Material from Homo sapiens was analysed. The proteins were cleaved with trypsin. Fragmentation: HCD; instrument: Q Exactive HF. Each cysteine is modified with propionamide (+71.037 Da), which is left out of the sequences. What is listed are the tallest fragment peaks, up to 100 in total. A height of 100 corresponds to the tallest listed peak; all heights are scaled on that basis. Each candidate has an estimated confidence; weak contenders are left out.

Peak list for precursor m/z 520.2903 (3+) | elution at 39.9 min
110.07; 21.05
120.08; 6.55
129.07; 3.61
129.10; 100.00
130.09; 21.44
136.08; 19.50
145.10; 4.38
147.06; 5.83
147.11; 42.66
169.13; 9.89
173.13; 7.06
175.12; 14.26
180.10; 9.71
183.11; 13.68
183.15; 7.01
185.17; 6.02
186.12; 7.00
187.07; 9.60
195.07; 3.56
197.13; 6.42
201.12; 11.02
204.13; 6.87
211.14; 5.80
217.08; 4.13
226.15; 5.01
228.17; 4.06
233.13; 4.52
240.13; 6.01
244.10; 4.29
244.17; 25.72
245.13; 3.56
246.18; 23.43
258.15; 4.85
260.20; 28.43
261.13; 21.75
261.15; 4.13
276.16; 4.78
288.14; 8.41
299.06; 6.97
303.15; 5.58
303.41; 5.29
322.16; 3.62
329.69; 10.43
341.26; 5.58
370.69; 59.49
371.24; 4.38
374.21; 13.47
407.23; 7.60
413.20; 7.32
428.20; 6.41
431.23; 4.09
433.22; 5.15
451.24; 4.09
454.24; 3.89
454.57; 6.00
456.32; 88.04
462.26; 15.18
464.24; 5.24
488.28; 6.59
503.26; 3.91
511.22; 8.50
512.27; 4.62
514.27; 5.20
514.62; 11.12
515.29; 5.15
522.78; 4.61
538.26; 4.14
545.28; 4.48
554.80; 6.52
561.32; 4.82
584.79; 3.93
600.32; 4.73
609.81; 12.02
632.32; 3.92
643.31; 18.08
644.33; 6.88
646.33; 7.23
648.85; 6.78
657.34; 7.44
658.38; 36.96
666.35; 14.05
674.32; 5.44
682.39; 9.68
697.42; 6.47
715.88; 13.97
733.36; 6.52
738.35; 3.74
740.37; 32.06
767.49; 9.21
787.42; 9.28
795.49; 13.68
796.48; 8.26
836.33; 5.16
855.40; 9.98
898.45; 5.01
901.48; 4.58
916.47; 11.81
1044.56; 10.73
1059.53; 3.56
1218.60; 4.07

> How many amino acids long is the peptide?
Number of residues: 13.

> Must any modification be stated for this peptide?
No, there is none to report.

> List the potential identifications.
KVICKEEPVSEVK (99%)

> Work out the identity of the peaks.
y1 at 147.11; y2 at 246.18; y4 at 462.26; y5 at 561.32; y6 at 658.38; y6^2 at 329.69; y7 at 787.42; y8 at 916.47; y9 at 1044.56; y9^2 at 522.78; y10 at 1218.60; y10^2 at 609.81; y11^2 at 666.35; y12^2 at 715.88; b2 at 228.17; b3 at 341.26; b4 at 515.29; b7 at 901.48; b7^2 at 451.24; b11^2 at 657.34; y1-18 at 129.10; y1-17 at 130.09; y8-18 at 898.45; y9-17^2 at 514.27; b2-17 at 211.14; p-17^3 at 514.62; EPVS internal at 413.20; PVSEV internal at 512.27; ICKE internal at 545.28